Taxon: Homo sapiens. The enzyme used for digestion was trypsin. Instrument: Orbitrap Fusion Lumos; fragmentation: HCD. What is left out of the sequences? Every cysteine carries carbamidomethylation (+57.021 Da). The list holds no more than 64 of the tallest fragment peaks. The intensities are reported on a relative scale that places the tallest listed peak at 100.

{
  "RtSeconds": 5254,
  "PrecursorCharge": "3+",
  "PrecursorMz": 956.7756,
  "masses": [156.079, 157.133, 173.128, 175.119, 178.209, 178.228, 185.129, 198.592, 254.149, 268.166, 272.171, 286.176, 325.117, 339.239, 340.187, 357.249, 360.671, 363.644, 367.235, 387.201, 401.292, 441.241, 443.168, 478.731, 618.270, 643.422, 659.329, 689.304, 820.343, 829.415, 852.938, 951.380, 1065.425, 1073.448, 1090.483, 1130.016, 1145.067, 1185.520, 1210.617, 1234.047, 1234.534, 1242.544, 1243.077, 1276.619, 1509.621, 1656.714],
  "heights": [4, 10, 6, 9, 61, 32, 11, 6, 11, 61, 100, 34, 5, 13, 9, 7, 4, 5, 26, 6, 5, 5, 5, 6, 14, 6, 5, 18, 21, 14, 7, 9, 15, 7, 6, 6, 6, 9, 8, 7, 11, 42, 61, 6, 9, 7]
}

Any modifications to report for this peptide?
Modified: yes (a diglycine remnant of ubiquitin on K15).

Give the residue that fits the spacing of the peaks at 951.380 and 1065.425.
Observed 114.045, residue mass 114.043, matched to asparagine (N).

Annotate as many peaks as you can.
{"y1": 175.119, "y2": 272.171, "y3": 387.201, "y5": 618.270, "y6": 689.304, "y7": 820.343, "y8": 951.380, "y9": 1065.425, "y12": 1509.621, "y13": 1656.714, "y20(2+)": 1242.544, "b2": 185.129, "b3": 286.176, "y19-17(2+)": 1185.520, "y20-17(2+)": 1234.047, "b3-18": 268.166, "b4-18": 367.235, "a2": 157.133, "PEL internal": 340.187}

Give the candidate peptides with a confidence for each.
ALTVPELTQQMFDSK(gg)NMMAACDPR
How sure: almost certain